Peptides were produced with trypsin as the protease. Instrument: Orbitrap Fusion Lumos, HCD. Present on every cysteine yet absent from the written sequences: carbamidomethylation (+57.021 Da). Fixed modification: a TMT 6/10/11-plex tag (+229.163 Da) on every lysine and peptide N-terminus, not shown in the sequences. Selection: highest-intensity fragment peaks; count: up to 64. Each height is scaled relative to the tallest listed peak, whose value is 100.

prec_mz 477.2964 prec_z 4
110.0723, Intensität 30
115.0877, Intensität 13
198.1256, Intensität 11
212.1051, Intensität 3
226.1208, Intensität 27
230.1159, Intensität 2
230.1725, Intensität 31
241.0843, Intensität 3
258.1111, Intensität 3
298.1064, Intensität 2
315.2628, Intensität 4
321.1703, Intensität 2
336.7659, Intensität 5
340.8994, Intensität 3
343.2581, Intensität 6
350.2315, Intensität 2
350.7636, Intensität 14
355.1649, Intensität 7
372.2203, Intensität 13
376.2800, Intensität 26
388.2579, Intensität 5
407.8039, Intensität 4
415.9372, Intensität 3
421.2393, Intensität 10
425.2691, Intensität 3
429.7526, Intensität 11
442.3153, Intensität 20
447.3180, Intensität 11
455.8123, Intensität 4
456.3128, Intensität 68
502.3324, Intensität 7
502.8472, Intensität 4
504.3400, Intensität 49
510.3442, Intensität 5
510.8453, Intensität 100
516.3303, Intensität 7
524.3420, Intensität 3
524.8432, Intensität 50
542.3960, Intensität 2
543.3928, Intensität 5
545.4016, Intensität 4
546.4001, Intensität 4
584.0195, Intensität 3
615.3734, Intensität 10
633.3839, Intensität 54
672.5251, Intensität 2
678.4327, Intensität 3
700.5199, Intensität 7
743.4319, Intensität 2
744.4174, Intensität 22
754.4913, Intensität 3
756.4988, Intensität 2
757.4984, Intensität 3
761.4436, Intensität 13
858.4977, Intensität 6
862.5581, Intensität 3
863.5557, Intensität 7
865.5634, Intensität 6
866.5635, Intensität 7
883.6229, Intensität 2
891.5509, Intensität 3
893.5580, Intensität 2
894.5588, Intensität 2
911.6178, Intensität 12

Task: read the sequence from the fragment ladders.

The precursor ion (m/z 477.2964, charge 4+) has a neutral mass of 1905.156 Da.

Stepping through the y ions from the C-terminus, beginning from water plus a proton (19.018):
y1 376.2800: +357.2622 = K(+229.16)
y2 447.3180: +71.0380 = A
y3 504.3400: +57.0220 = G
y4 633.3839: +129.0439 = E
y5 761.4436: +128.0597 = Q
y6 858.4977: +97.0541 = P
From the last y ion to the whole peptide (MH+): 1047.67 = an unread stretch

From the N-terminus, the b series, with one proton (1.007) as its origin:
b1 343.2581: +342.2508 = L/I with the terminal +229.16
b2 700.5199: +357.2618 = K(+229.16)
b4 911.6178: +211.0979 = a gap (could be N + P, in either order)

Given the precursor mass, the b ion at 911.6178 and the y ion at 858.4977 break bonds that are 137.06 apart: H

Combined: LK<gap 211.0979>HPQEGAK. These steps give only the mass of each gap. Read L as L or I.

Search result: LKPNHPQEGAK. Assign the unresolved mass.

PN weighs 211.096, for the gap of 211.0979.
Calculated mass 1905.140 Da; observed 1905.156 Da.

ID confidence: high, 99%
Explained peaks: 456.3128 b(4)++ | 633.3839 y(4) | 524.8432 b(5)++ | 504.3400 y(3) | 230.1725 intact tag | 110.0723 H immonium | 226.1208 internal PQ | 376.2800 y(1) | 744.4174 y(5)-NH3 | 350.7636 b(2)++ | 761.4436 y(5) | 372.2203 y(5)-H2O++ | 911.6178 b(4) | 198.1256 internal PQ-CO | 429.7526 y(6)++ | 447.3180 y(2) | 421.2393 y(6)-NH3++ | 615.3734 y(4)-H2O | 700.5199 b(2) | 516.3303 b(5)-NH3++ | 355.1649 internal PQE | 858.4977 y(6) | 343.2581 b(1) | 315.2628 a(1) | 425.2691 b(7)+++ | 212.1051 internal PN | 258.1111 internal QE | 743.4319 y(5)-H2O | 350.2315 b(5)+++ | 672.5251 a(2) | 883.6229 a(4) | 230.1159 internal QE-CO